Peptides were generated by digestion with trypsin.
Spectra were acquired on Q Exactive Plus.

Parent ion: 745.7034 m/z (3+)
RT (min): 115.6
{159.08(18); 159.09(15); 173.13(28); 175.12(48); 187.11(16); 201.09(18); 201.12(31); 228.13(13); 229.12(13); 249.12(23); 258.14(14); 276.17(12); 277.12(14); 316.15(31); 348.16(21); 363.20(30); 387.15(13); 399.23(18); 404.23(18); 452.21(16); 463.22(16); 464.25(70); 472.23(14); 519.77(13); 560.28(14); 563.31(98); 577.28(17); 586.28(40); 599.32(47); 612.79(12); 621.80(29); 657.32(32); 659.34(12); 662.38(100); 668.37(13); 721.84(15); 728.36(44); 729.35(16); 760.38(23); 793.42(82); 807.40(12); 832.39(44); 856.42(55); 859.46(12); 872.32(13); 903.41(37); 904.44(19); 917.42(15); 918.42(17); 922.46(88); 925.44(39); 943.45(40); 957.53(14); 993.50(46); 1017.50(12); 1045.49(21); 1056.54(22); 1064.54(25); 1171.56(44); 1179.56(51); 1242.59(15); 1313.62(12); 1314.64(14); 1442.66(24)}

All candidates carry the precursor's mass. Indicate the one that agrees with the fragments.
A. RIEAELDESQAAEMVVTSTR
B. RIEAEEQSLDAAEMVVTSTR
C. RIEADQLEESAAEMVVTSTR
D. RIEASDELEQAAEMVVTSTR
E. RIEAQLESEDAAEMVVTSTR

Option B, RIEAEEQSLDAAEMVVTSTR. Counting the matched b and y ions gives 20 for A, 26 for B, 19 for C, 19 for D and 21 for E.

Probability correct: 99%
Peak assignments: 173.13 = SL-CO internal | 175.12 = y1 | 201.09 = EA internal | 201.12 = SL internal | 229.12 = LD internal | 276.17 = y2 | 316.15 = SLD internal | 363.20 = y3 | 387.15 = EEQ internal | 399.23 = b3 | 463.22 = b8-H2O^2 | 464.25 = y4 | 472.23 = b8^2 | 519.77 = b9-H2O^2 | 563.31 = y5 | 577.28 = b10-H2O^2 | 586.28 = b10^2 | 599.32 = b5 | 612.79 = b11-H2O^2 | 621.80 = b11^2 | 657.32 = b12^2 | 662.38 = y6 | 721.84 = b13^2 | 728.36 = b6 | 793.42 = y7 | 856.42 = b7 | 922.46 = y8 | 925.44 = b8-H2O | 943.45 = b8 | 993.50 = y9 | 1056.54 = b9 | 1064.54 = y10 | 1171.56 = b10 | 1179.56 = y11 | 1242.59 = b11 | 1313.62 = b12 | 1442.66 = b13